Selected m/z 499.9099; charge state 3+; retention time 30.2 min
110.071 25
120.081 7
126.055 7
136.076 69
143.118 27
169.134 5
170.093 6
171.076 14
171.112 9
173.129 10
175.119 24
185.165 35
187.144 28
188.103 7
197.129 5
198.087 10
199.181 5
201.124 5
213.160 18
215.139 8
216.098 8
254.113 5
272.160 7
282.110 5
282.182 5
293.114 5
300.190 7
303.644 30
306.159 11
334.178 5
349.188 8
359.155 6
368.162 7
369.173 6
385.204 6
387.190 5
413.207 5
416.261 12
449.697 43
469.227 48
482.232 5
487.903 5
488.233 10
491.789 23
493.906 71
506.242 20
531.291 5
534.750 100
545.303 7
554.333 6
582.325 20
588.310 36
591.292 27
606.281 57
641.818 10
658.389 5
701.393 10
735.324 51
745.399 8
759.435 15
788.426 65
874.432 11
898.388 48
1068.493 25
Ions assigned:
534.750 y8++
493.906 prec-H2O+++
136.076 Y immonium
606.281 y4
735.324 y5
469.227 y3
898.388 y6
449.697 y6++
303.644 y4++
187.144 int(TL-CO)
591.292 y9++
143.118 int(LG-CO)
1068.493 y8
110.071 H immonium
175.119 y1
506.242 y7++
582.325 b6-H2O
306.159 y2
874.432 b8-H2O
641.818 y10++
198.087 b2-H2O
171.112 int(LG)
215.139 int(TL)
216.098 b2
272.160 int(TLG)
368.162 y5++
188.103 a2
334.178 int(GLY)
293.114 int(YE)
197.129 int(TL-H2O)
413.207 b4-NH3
Possible sequences:
1. QSTLGLYEHYMR | 0.99
Modified residues: none; Molecular formula: C66H100N18O20S; Monoisotopic mass: 1496.7082 Da; Neutral mass: 1496.708 Da

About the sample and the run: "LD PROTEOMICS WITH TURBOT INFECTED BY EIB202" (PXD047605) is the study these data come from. Taxon: Scophthalmus maximus. Conditions of this sample: material: liver lipid droplets; time: 48 hours post-injection; treatment: PBS injection (control). Enzyme: trypsin. Recorded with HCD fragmentation (instrument: Q Exactive HF).